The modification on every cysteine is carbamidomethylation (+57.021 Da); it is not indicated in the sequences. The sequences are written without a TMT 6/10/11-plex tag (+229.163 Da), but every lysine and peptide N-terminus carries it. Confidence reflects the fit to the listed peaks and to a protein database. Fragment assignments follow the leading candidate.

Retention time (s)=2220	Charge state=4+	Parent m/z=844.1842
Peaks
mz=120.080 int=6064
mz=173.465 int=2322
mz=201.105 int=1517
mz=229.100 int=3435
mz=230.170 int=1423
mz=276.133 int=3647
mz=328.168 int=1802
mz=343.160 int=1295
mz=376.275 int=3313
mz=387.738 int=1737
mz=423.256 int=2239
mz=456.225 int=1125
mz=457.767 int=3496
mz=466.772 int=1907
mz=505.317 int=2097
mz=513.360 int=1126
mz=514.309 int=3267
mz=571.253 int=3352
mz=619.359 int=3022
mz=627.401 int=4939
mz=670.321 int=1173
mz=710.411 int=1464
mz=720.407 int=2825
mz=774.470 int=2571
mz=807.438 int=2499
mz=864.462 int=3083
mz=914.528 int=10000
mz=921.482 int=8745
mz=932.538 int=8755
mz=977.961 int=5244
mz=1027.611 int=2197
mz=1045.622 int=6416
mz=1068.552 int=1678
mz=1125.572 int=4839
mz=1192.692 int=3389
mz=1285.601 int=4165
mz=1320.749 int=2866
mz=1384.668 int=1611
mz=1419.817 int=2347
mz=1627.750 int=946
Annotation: y1 at 376.275; y2 at 505.317; y3 at 619.359; y4 at 720.407; y5 at 807.438; y6 at 864.462; y7 at 921.482; y8 at 1068.552; y9 at 1125.572; y10 at 1285.601; y11 at 1384.668; y14 at 1627.750; y17++ at 977.961; b3 at 513.360; b4 at 627.401; b5 at 774.470; b7 at 932.538; b8 at 1045.622; b9 at 1192.692; b10 at 1320.749; b11 at 1419.817; b7-H2O at 914.528; b8-H2O at 1027.611; int(PM-CO) at 201.105; int(PM) at 229.100; int(FQ) at 276.133; int(VPM) at 328.168; int(VGAD) at 343.160; int(QVPM) at 456.225; int(PMVGAD) at 571.253; imm(F) at 120.080; intact tag at 230.170
Matches:
- GILNFASIFQVPMVGADVCGFGGSTNEK [high]
Mods: only the fixed ones
Elemental formula: C145[13C]8H239N35[15N]2O44S2
Calculated monoisotopic mass: 3372.7252 Da
Mass error: -5.2 ppm
Explained intensity: 86%
Backbone bonds with an ion: 20 of 27
Protein match: Probable alpha/beta-glucosidase agdC (CTHT_0050770, G0SD45)
Taxon: Chaetomium thermophilum
Residues the ladder does not order: G1-L3, A6-S7, P12-V14, G15-D17

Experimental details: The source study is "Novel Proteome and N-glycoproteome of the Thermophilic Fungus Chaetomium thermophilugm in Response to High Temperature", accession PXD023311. The sample material stems from Thermochaetoides thermophila. The sample: strain: CGMCC 3.17990; material: mycelium; medium: CCM medium; time: 3 days growth; temperature: 30, 50 and 55 °C mixed in one TMT set; fraction: 8. For digestion, trypsin was used. Peptides were fragmented with HCD and the spectra were recorded on Q Exactive Plus.